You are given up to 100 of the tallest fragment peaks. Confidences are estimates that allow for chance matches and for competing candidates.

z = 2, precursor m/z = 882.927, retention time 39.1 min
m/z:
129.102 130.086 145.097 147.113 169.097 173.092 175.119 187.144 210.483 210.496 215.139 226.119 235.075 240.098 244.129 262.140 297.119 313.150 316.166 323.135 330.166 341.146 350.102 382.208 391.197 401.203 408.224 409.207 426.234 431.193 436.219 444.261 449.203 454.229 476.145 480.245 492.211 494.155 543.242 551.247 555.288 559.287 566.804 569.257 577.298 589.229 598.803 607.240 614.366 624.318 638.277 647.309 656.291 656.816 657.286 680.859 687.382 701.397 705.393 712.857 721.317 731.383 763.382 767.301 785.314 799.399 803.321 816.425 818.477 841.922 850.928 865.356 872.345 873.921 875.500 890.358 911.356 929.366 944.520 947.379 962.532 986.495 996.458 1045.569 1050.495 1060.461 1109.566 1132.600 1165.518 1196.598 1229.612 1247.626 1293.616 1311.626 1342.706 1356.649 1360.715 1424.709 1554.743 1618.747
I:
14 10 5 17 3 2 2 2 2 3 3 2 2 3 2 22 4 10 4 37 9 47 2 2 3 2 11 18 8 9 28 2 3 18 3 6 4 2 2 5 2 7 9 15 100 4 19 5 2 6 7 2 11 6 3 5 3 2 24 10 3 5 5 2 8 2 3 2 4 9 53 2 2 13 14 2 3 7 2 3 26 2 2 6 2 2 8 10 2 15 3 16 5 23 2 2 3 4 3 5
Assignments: y1-H2O 129.102, y1-NH3 130.086, int. AT-CO 145.097, y1 147.113, int. PA 169.097, int. AT 173.092, int. TL-CO 187.144, int. TL 215.139, int. SM[Oxidation] 235.075, b3 240.098, y2-H2O 244.129, y2 262.140, a4 313.150, int. PAF 316.166, b4-H2O 323.135, int. TLD 330.166, b4 341.146, int. DSM[Oxidation] 350.102, y3-H2O 391.197, int. ATLD 401.203, y3 409.207, a5 426.234, int. PAFD 431.193, b5-H2O 436.219, int. KPAF 444.261, b5 454.229, y4 480.245, b6-H2O 551.247, y10(2+) 555.288, y5-H2O 559.287, y11-CH4SO(2+) 566.804, b6 569.257, y5 577.298, y11(2+) 598.803, b7-H2O 638.277, y12-H2O(2+) 647.309, b7 656.291, y13-CH4SO(2+) 680.859, y6-H2O 687.382, y6 705.393, y13(2+) 712.857, y14-CH4SO(2+) 731.383, y14(2+) 763.382, b8-H2O 785.314, b8 803.321, y7 818.477, parent-CH4SO(2+) 850.928, b9-H2O 872.345, parent-H2O(2+) 873.921, y8 875.500, b9 890.358, b10-H2O 929.366, y9-H2O 944.520, b10 947.379, y9 962.532, b11-CH4SO 996.458, y10-CH4SO 1045.569, b11 1060.461, y10 1109.566, y11-CH4SO 1132.600, y11 1196.598, y12-CH4SO 1247.626, y12-H2O 1293.616, y12 1311.626, b14 1356.649, y13-CH4SO 1360.715, y13 1424.709, b16-CH4SO 1554.743, b16 1618.747
Likeliest peptide: [Gln->pyro-Glu]-QGATLDSM[Oxidation]SGLKPAFDK
Estimated confidence: 0.99
Mods: cyclisation to pyroglutamate on the N-terminus and oxidation on M8 | Calculated mass: 1763.8400 Da | Source protein: Acetyl-CoA acetyltransferase (phaA, P14611) | Residues: 222-238 | Precursor neutral mass: 1763.839 Da | Order not fixed by the main ion series: Q1-A3

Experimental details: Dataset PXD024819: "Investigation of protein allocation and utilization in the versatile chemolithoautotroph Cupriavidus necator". Sample species: Cupriavidus necator H16. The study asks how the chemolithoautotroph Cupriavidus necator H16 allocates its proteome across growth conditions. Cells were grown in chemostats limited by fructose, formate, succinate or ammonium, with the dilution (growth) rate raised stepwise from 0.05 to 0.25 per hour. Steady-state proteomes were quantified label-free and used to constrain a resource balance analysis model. Sample conditions: strain: H16 (DSM 428); genome: GCA_000009285.2; material: whole cells; setting: chemostat steady state; medium: minimal medium, ammonium limitation (fructose carbon source); dilution rate: 0.25 per hour. The peptides come from proteins digested with trypsin. Acquisition: HCD on Q Exactive HF.